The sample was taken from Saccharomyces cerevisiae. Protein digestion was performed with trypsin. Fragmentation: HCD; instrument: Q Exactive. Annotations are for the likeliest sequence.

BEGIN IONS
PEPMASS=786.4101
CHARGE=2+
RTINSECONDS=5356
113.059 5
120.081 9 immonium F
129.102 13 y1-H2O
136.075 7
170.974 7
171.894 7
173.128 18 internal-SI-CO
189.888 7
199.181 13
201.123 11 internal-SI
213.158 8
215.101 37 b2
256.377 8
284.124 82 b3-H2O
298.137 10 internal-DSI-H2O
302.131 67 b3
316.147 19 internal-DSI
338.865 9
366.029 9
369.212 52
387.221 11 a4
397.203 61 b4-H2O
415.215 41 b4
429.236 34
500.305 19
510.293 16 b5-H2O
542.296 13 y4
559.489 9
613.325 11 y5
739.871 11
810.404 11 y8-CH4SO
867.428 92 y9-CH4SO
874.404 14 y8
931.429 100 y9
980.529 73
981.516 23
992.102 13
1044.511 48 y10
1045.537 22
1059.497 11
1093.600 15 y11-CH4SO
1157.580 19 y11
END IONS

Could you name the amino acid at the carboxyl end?
The residue is lysine (K).

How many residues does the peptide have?
It has 15 residues.

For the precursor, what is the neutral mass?
It is 1570.806 Da, since (m/z − 1.00728) × 2 gives that value.

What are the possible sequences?
VDSIIIGGGM(+15.99)AFTFK
Confidence in the match: 0.99

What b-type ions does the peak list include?
b2, b3 and b4.

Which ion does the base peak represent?
m/z 931.429 is identified as y9, representing the last 9 residues (GGGMAFTFK), charge 1+.